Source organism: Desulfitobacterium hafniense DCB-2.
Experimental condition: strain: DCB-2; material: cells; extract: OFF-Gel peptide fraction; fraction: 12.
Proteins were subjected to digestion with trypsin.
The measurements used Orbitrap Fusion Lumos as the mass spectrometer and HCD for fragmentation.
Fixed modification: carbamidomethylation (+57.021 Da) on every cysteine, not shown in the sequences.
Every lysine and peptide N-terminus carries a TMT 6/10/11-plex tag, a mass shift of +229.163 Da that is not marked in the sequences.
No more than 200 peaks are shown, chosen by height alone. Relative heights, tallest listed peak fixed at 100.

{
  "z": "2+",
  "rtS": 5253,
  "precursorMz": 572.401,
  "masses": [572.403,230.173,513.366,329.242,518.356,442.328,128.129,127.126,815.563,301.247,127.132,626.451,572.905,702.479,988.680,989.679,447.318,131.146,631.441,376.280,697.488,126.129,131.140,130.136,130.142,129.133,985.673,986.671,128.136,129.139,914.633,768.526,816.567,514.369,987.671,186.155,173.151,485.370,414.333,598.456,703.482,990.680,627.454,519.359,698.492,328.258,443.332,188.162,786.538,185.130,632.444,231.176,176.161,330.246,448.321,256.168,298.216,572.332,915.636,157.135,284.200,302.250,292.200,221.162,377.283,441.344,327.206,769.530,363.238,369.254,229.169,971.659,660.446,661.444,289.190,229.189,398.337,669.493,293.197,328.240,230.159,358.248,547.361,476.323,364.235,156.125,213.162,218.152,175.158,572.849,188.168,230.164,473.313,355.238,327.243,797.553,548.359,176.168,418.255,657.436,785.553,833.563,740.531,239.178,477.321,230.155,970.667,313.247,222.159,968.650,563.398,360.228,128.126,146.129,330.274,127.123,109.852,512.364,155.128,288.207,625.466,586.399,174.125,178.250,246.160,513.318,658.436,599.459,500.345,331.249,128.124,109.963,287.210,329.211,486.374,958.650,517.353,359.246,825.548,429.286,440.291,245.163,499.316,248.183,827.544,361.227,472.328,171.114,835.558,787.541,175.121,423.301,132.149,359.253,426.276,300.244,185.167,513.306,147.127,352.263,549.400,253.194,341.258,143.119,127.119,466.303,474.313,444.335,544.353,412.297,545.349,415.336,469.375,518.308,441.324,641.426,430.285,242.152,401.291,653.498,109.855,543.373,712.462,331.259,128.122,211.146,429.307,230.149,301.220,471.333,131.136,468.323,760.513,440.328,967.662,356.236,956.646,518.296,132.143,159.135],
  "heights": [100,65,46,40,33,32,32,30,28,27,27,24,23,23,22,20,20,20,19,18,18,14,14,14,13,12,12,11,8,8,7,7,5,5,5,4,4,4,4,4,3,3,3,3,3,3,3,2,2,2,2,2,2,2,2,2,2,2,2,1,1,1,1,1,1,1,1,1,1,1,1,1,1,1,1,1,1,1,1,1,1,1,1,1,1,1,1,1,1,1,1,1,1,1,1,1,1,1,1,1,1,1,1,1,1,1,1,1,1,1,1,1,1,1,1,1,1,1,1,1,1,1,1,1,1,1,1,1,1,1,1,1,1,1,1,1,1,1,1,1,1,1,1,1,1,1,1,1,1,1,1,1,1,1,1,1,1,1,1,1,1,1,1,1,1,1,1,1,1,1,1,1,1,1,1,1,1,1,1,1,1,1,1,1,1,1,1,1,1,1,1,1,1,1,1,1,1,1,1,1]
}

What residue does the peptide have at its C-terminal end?
That is lysine (K).

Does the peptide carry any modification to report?
Modifications to report: none.

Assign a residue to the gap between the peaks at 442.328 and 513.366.
The match is alanine (A): gap 71.038, residue mass 71.037.

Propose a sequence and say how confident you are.
VLAIAAK
Confidence: 99%
Lower-ranked matches: none found

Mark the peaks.
reporter 126.129 | reporter 127.119 | reporter 127.123 | reporter 127.126 | reporter 127.132 | reporter 128.122 | reporter 128.124 | reporter 128.126 | reporter 128.129 | reporter 128.136 | reporter 129.133 | reporter 129.139 | reporter 130.136 | reporter 130.142 | reporter 131.136 | reporter 131.140 | reporter 131.146 | reporter 13C 132.143 | reporter 13C 132.149 | internal LA-CO 157.135 | internal LA 185.130 | cleaved tag 230.173 | cleaved tag 13C 231.176 | internal AIA 256.168 | internal LAI 298.216 | a1+ 301.247 | a1+ 13C 302.250 | internal AIAA 327.206 | b1+ 329.242 | b1+ 13C 330.246 | b1+ 13C2 331.249 | internal LAIA 369.254 | y1+ 376.280 | y1+ 13C 377.283 | a2+ 414.333 | a2+ 13C 415.336 | y2-H2O+ 429.307 | b2+ 442.328 | b2+ 13C 443.332 | b2+ 13C2 444.335 | y2+ 447.318 | y2+ 13C 448.321 | a3+ 485.370 | a3+ 13C 486.374 | y3-H2O+ 500.345 | b3+ 513.366 | b3+ 13C 514.369 | y3+ 518.356 | y3+ 13C 519.359 | precursor-H2O++ 563.398 | precursor++ 572.403 | precursor++ 13C 572.905 | a4+ 598.456 | a4+ 13C 599.459 | b4+ 626.451 | b4+ 13C 627.454 | y4+ 631.441 | y4+ 13C 632.444 | a5+ 669.493 | b5+ 697.488 | b5+ 13C 698.492 | y5+ 702.479 | y5+ 13C 703.482 | a6+ 740.531 | b6+ 768.526 | b6+ 13C 769.530 | y6+ 815.563 | y6+ 13C 816.567

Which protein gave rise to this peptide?
Uncharacterized protein (Dhaf_0623, B8FV43), residues 238 to 244.